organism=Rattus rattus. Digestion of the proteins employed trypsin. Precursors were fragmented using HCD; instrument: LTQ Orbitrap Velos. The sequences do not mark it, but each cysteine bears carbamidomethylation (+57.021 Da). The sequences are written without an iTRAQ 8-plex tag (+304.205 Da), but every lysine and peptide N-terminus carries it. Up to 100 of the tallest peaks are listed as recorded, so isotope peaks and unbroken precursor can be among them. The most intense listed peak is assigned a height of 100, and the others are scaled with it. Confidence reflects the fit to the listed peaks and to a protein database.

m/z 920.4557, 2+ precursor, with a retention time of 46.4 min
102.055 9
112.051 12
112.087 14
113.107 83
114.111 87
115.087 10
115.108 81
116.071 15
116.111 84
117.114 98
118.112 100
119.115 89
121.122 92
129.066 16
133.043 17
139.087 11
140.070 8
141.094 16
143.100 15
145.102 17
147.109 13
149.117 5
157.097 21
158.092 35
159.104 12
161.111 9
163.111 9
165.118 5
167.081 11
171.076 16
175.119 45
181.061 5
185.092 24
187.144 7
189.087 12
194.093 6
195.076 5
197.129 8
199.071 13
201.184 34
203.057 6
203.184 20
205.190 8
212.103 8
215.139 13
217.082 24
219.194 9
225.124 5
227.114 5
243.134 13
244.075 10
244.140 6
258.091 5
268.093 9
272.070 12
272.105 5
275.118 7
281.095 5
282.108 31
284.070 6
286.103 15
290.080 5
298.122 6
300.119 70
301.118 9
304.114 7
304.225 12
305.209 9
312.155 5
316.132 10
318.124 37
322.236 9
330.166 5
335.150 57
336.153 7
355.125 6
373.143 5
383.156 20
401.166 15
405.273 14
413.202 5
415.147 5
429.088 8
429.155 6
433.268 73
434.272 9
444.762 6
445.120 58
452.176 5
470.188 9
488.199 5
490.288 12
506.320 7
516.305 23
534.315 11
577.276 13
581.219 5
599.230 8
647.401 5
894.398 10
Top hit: QTLPSDTSELECR
Confidence: almost certain, 99%
Mods: only the fixed ones | Formula: C68[13C]7H126N21[15N]O29S | Share of listed intensity explained: 65% | Backbone bonds with an ion: 7 of 12 | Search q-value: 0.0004 | Source protein: Wiskott-Aldrich syndrome protein family member (Wasf2, Q5FWU0) | Neutral mass: 1838.897 Da
Explained peaks: [(102.055, "immonium E"), (112.087, "immonium R-NH3"), (113.107, "reporter ion"), (114.111, "reporter ion"), (115.108, "reporter ion"), (116.111, "reporter ion"), (117.114, "reporter ion"), (118.112, "reporter ion"), (119.115, "reporter ion"), (121.122, "reporter ion"), (133.043, "immonium C(cam)"), (158.092, "y1-NH3"), (175.119, "y1"), (282.108, "int. PSD-H2O"), (286.103, "int. SDT-H2O"), (300.119, "int. PSD"), (301.118, "int. PSD M+1"), (304.114, "int. SDT"), (305.209, "whole tag"), (312.155, "int. SEL-H2O"), (318.124, "y2-NH3"), (330.166, "int. SEL"), (335.150, "y2"), (336.153, "y2 M+1"), (401.166, "int. PSDT"), (405.273, "a1"), (413.202, "int. LPSD"), (433.268, "b1"), (434.272, "b1 M+1"), (488.199, "int. PSDTS"), (506.320, "a2"), (516.305, "b2-H2O"), (534.315, "b2"), (577.276, "y4"), (647.401, "b3"), (894.398, "y7")]